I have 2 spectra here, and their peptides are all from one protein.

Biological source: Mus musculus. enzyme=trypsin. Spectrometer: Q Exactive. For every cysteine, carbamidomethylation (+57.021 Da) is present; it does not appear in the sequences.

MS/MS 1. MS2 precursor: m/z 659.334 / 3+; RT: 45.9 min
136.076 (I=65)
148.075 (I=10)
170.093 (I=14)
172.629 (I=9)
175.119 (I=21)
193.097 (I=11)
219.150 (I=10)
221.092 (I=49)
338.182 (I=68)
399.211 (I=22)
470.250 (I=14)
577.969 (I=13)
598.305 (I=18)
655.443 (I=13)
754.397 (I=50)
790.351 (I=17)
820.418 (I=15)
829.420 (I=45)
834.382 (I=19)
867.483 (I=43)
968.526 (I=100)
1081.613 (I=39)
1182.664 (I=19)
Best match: YGVSGSDQTLTIK[+27.9949]QASHR
Certainty: very likely, 90%
Identified fragments:
m/z 136.08: immonium Y
m/z 175.12: y1
m/z 193.10: a2
m/z 221.09: b2
m/z 399.21: y3
m/z 470.25: y4
m/z 598.31: y5
m/z 754.40: y6
m/z 867.48: y7
m/z 968.53: y8
m/z 1081.61: y9
m/z 1182.66: y10

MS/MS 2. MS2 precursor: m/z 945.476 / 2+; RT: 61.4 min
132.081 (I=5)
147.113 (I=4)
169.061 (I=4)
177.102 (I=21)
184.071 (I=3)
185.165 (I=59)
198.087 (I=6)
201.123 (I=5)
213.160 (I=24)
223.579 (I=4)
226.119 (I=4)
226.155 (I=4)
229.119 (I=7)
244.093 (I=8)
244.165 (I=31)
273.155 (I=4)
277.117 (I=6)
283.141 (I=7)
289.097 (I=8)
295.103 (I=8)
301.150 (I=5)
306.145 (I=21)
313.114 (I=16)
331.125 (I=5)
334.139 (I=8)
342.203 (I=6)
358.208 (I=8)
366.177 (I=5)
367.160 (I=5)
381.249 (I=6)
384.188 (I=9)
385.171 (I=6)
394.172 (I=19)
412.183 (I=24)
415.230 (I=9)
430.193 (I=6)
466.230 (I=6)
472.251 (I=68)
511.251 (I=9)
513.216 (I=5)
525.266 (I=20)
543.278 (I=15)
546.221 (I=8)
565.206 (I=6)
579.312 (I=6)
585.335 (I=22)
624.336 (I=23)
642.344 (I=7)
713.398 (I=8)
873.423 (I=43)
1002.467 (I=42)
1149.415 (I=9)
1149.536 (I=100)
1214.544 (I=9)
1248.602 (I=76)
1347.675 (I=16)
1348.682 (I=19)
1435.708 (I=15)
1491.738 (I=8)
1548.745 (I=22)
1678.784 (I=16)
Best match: LVEGGSVVFECQIGGNPK
Certainty: near certain, 99%
Identified fragments:
m/z 147.11: y1
m/z 185.17: a2
m/z 201.12: int. VE-CO
m/z 213.16: b2
m/z 226.16: y2-H2O
m/z 229.12: int. VE
m/z 244.09: int. EGG
m/z 244.17: y2
m/z 277.12: int. FE
m/z 289.10: int. CQ
m/z 301.15: int. GGSV
m/z 331.13: int. EGGS
m/z 342.20: b3
m/z 358.21: y3
m/z 415.23: y4
m/z 472.25: y5
m/z 525.27: b6-H2O
m/z 543.28: b6
m/z 565.21: int. FECQ
m/z 585.34: y6
m/z 624.34: b7-H2O
m/z 642.34: b7
m/z 713.40: y7
m/z 873.42: y8
m/z 1002.47: y9
m/z 1149.54: y10
m/z 1248.60: y11
m/z 1347.68: y12
m/z 1348.68: y12 13C
m/z 1491.74: y14
m/z 1548.75: y15

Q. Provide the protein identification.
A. Titin (Ttn, A2ASS6).